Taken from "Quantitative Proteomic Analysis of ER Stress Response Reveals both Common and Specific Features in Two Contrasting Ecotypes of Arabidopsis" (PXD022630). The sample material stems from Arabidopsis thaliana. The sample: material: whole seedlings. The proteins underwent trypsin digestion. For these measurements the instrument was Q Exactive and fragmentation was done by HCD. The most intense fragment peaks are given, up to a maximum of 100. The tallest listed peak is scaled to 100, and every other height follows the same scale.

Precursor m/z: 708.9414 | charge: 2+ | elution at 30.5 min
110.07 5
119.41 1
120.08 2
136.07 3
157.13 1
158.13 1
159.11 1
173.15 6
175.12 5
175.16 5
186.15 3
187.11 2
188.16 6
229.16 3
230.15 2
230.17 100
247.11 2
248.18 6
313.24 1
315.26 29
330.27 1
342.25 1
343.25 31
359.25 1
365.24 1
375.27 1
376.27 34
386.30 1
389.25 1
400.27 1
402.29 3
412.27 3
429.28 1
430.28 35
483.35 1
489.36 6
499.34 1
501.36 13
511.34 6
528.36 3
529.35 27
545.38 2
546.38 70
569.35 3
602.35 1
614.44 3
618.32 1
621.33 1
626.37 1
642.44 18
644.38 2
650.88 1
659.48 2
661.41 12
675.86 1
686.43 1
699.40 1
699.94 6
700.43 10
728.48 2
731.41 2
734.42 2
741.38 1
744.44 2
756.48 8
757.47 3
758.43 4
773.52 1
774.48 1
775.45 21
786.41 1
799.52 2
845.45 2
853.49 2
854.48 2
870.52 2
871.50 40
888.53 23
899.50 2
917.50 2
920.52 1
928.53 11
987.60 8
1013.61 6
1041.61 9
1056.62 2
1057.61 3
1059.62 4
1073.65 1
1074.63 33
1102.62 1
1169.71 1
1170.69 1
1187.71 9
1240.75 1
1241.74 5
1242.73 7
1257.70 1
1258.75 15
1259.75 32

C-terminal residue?
Lysine, symbol K.

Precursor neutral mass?
Neutral mass: 1415.868 Da; formula: (m/z − 1.00728) × 2.

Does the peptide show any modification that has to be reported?
Yes, it is modified: a TMT 6/10/11-plex tag on the N-terminus and a TMT 6/10/11-plex tag on K9.

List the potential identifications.
(+229.16)-ISVLNDGLK(+229.16)
P(correct): 0.99

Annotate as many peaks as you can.
230.17 (whole tag), 546.38 (y3), 871.50 (b6), 430.28 (b2), 376.27 (y1), 1074.63 (y8), 343.25 (b1), 315.26 (a1), 529.35 (b3), 888.53 (y6), 775.45 (y5), 642.44 (b4), 501.36 (a3), 661.41 (y4), 928.53 (b7), 700.43 (precursor-NH3^2), 1041.61 (b8), 987.60 (y7), 756.48 (b5), 511.34 (b3-H2O), 699.94 (precursor-H2O^2), 1013.61 (a8), 489.36 (y2), 758.43 (y5-NH3), 402.29 (a2), 757.47 (b5 M+1), 1057.61 (y8-NH3), 412.27 (b2-H2O), 614.44 (a4), 528.36 (y3-H2O), 1056.62 (y8-H2O), 854.48 (b6-NH3), 870.52 (y6-H2O), 728.48 (a5), 187.11 (int SV), 853.49 (b6-H2O), 644.38 (y4-NH3), 159.11 (int SV-CO), 359.25 (y1-NH3)